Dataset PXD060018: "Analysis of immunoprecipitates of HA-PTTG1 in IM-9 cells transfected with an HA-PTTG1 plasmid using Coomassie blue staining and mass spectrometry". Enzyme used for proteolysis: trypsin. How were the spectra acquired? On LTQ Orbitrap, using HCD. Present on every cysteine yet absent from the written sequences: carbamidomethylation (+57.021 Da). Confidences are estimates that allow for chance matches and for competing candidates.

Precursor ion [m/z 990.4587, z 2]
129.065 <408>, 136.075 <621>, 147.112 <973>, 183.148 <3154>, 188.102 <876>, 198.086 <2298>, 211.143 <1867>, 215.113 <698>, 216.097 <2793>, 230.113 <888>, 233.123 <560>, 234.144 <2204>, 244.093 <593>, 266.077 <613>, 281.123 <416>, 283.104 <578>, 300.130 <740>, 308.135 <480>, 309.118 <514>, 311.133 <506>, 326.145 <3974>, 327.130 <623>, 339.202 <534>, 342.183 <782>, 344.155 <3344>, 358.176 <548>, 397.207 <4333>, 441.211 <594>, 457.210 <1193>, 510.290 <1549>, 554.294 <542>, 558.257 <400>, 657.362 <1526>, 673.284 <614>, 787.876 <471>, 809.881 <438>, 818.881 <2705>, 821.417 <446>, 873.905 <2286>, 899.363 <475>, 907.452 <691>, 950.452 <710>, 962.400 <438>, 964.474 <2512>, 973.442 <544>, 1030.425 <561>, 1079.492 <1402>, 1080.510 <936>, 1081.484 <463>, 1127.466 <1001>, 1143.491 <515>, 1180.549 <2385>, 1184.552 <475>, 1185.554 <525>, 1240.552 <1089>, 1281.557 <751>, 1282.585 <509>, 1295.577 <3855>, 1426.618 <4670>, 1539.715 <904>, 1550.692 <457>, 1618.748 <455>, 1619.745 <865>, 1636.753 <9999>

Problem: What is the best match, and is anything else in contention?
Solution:
* NTQPIM(ox)NTNGSYFVYSK 0.99

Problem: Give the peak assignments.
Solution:
| m/z | ion |
|---|---|
| 147.11 | y1 |
| 234.14 | y2 |
| 397.21 | y3 |
| 950.45 | y8 |
| 1426.62 | y12 |
| 1539.72 | y13 |
| 1636.75 | y14 |
| 818.88 | y14++ |
| 216.10 | b2 |
| 344.16 | b3 |
| 441.21 | b4 |
| 554.29 | b5 |
| 1618.75 | y14-H2O |
| 1619.75 | y14-NH3 |
| 809.88 | y14-H2O++ |
| 873.91 | y15-H2O++ |
| 198.09 | b2-H2O |
| 326.15 | b3-H2O |
| 327.13 | b3-NH3 |
| 188.10 | a2 |
| 183.15 | PI-CO internal |
| 211.14 | PI internal |
| 230.11 | TQ internal |
| 339.20 | QPI internal |
| 358.18 | PIM(ox) internal |
| 136.08 | imm. Y |